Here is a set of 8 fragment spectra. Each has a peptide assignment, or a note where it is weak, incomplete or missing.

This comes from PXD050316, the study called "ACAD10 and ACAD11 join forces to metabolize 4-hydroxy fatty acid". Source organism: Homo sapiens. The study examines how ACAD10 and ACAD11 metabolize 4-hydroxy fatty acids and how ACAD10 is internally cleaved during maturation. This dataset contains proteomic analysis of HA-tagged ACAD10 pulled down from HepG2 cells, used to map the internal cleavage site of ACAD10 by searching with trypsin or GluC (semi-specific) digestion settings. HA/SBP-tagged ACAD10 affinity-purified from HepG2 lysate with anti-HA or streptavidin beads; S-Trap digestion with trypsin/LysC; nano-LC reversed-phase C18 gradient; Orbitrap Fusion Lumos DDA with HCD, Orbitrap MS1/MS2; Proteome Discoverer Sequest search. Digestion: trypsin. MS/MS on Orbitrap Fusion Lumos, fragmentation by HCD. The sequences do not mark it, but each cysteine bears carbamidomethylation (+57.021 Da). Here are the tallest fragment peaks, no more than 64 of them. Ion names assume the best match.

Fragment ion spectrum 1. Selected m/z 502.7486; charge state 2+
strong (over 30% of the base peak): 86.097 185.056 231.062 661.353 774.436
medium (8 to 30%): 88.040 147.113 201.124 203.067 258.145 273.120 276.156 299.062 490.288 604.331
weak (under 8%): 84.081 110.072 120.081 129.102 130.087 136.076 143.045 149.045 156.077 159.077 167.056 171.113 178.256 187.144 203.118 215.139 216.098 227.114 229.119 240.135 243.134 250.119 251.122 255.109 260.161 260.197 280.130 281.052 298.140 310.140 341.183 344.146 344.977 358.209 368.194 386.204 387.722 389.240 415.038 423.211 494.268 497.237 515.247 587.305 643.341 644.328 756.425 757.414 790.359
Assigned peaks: y1 +K at 147.113, y2 +E at 276.156, y3 +L at 389.240, y4 +T at 490.288, y5 +N at 604.331, y6 +G at 661.353, y7 +L at 774.436, y7^2 at 387.722, b2 +DD at 231.062, b3 +L at 344.146, y1-H2O at 129.102, y1-NH3 at 130.087, y2-H2O at 258.145, y5-NH3 at 587.305, y6-H2O at 643.341, y6-NH3 at 644.328, y7-H2O at 756.425, y7-NH3 at 757.414, a1 at 88.040, a2 at 203.067, internal LG at 171.113, internal TL-CO at 187.144, internal DL-CO at 201.124, internal TL at 215.139, internal NT at 216.098, internal DL at 229.119, internal LE at 243.134, internal GNT-H2O at 255.109, internal GNT at 273.120, internal LGNT at 386.204, K-NH3 immonium at 84.081, L/I immonium at 86.097
Matches:
- DDLGNTLEK, probability 99%
Elemental formula: C41H69N11O18
Calculated mass: 1003.4822 Da
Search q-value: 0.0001
Residues whose order the peaks leave open: none

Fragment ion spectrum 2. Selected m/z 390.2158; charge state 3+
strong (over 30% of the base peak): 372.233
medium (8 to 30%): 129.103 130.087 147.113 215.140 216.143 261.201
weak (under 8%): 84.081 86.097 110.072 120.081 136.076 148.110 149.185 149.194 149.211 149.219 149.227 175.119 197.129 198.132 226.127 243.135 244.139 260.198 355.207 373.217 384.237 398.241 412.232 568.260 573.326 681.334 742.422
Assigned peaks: y1 +K at 147.113, y2 +I at 260.198, y5 +PES at 573.326, b2 +SR at 244.139, b4 +PA at 412.232, y1-H2O at 129.103, y1-NH3 at 130.087, a2 at 216.143, a4 at 384.237, K-NH3 immonium at 84.081, L/I immonium at 86.097
Matches:
- SRPAPSPESIK, probability 99%
Elemental formula: C50H85N15O17
Calculated mass: 1167.6248 Da
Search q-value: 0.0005
Residues whose order the peaks leave open: S1-R2, P3-A4, P5-S6, P7-S9

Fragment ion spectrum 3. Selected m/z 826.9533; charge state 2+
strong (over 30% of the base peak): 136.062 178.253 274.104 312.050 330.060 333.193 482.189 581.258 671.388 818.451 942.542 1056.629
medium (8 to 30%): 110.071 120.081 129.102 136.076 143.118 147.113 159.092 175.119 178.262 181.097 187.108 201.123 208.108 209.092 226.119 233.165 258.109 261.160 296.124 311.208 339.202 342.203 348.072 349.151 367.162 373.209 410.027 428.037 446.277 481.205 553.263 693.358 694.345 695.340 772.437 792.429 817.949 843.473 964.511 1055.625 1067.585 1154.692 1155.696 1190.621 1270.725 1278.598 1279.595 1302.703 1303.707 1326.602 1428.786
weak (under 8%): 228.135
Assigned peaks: y1 +K at 147.113, y2 +W at 333.193, y3 +L at 446.277, y6 +PGA at 671.388, y7 +T at 772.437, y8 +A at 843.473, y9 +V at 942.542, y10 +L at 1055.625, y11 +V at 1154.692, b2 +QP at 226.119, y1-H2O at 129.102, b2-H2O at 208.108, b2-NH3 at 209.092, b3-NH3 at 296.124, b4-NH3 at 367.162, b5-H2O at 481.205, b5-NH3 at 482.189, b6-NH3 at 581.258, b7-H2O at 693.358, b7-NH3 at 694.345, b8-H2O at 792.429, b10-H2O at 964.511, b14-H2O at 1302.703, precursor-H2O^2 at 817.949, internal SAD at 274.104, internal PGAL at 339.202, W immonium at 159.092, y11 iso1 at 1155.696, b14-H2O iso1 at 1303.707
Matches:
- QPSADVLVATPGALWK, probability 99%
Elemental formula: C76H121N19O22
Calculated mass: 1651.8934 Da
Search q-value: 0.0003
Residues whose order the peaks leave open: Q1-P2, S3-D5, P11-A13

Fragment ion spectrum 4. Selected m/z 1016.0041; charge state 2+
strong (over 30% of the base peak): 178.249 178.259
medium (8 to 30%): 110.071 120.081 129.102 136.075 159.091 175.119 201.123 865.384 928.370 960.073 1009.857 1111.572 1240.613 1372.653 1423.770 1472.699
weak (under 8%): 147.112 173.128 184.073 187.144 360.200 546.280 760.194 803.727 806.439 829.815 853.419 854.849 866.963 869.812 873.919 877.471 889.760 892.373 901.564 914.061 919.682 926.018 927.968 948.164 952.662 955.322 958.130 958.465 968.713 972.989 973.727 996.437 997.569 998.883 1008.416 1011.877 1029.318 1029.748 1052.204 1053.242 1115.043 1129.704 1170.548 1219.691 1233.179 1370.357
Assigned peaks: y1 +R at 175.119, y4 +AGG at 360.200, y5 +W at 546.280, y7 +FL at 806.439, y8 +A at 877.471, y10 +SF at 1111.572, y11 +E at 1240.613, y13 +TM at 1472.699, b2 +LS at 201.123, b13 at 1372.653, a2 at 173.128, F immonium at 120.081, W immonium at 159.091
Matches:
- LSASSLTMESFAFLWAGGR, probability 99%
Elemental formula: C92H139N23O27S
Calculated mass: 2029.9931 Da
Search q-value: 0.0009
Residues whose order the peaks leave open: L1-S2, A3-L6, T7-M8, S10-F11, A16-G18

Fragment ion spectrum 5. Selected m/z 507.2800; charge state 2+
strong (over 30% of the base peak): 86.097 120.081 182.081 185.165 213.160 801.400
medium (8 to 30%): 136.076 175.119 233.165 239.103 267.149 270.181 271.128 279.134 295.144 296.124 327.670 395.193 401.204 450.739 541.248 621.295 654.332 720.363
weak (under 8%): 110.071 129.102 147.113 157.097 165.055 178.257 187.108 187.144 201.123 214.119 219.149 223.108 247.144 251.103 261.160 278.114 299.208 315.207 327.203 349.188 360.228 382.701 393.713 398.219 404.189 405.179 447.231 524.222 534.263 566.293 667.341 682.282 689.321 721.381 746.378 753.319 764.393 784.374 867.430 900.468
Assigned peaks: y1 +R at 175.119, y3 +ND at 404.189, y4 +H at 541.248, y4^2 at 271.128, y5 +L at 654.332, y5^2 at 327.670, y6 +F at 801.400, y6^2 at 401.204, y7 +V at 900.468, y7^2 at 450.739, b2 +IV at 213.160, b3 +F at 360.228, y4-NH3 at 524.222, y6-NH3 at 784.374, a2 at 185.165, internal VF-CO at 219.149, internal FL-CO at 233.165, internal VF at 247.144, internal FL at 261.160, internal FLH at 398.219, L/I immonium at 86.097, H immonium at 110.071, F immonium at 120.081
Matches:
- IVFLHNDR, probability 99%
Elemental formula: C46H72N14O12
Calculated mass: 1012.5454 Da
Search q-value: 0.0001
Residues whose order the peaks leave open: N6-D7

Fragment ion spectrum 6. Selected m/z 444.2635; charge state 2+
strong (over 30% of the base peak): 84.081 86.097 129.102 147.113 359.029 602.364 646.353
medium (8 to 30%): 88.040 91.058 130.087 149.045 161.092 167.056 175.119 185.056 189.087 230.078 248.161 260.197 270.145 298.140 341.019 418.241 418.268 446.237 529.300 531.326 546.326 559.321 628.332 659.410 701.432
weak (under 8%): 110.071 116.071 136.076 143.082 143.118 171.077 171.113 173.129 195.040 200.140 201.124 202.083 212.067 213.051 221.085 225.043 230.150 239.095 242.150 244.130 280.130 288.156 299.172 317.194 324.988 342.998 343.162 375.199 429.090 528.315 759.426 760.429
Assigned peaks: y1 +K at 147.113, y2 +I at 260.197, y7 at 759.426, b6 at 628.332, y1-H2O at 129.102, y1-NH3 at 130.087, K-NH3 immonium at 84.081, L/I immonium at 86.097, D immonium at 88.040
Matches:
- KGDIVDIK, probability 90%
Elemental formula: C39H70N10O13
Calculated mass: 886.5124 Da
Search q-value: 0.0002
Residues whose order the peaks leave open: G2-D6

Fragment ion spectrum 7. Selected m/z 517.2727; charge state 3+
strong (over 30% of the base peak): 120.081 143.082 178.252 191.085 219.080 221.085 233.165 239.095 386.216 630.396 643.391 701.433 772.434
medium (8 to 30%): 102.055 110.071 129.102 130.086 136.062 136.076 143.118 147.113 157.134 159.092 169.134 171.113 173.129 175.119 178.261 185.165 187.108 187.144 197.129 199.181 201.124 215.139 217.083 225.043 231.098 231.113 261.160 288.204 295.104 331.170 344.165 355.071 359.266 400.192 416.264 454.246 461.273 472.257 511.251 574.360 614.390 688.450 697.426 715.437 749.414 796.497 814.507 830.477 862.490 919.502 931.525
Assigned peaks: y1 +R at 175.119, y2 +I at 288.204, y3 +Q at 416.264, y5 +IT at 630.396, y6 +A at 701.433, y7 +E at 830.477, y8 +T at 931.525, b4 at 472.257, b4-H2O at 454.246, E immonium at 102.055, F immonium at 120.081
Matches:
- QFPVM[Oxidation]TEAITQIR, probability 99%
Elemental formula: C68H112N18O21S
Calculated mass: 1548.7970 Da
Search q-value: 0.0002
Residues whose order the peaks leave open: Q1-V4, I9-T10

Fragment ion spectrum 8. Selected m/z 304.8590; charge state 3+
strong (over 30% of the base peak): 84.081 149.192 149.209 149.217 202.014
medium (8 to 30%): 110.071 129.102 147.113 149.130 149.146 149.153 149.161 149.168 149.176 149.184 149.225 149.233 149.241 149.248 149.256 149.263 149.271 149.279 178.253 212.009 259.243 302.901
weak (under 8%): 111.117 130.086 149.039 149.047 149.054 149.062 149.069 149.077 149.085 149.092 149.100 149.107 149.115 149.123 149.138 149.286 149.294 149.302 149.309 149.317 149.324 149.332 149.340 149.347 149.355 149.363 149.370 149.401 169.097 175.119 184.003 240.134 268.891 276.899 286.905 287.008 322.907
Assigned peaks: y1 +K at 147.113, b3^2 +KPA at 149.100, y1-H2O at 129.102, y1-NH3 at 130.086, K-NH3 immonium at 84.081
Matches:
- KPAAAAGAKK, probability 60%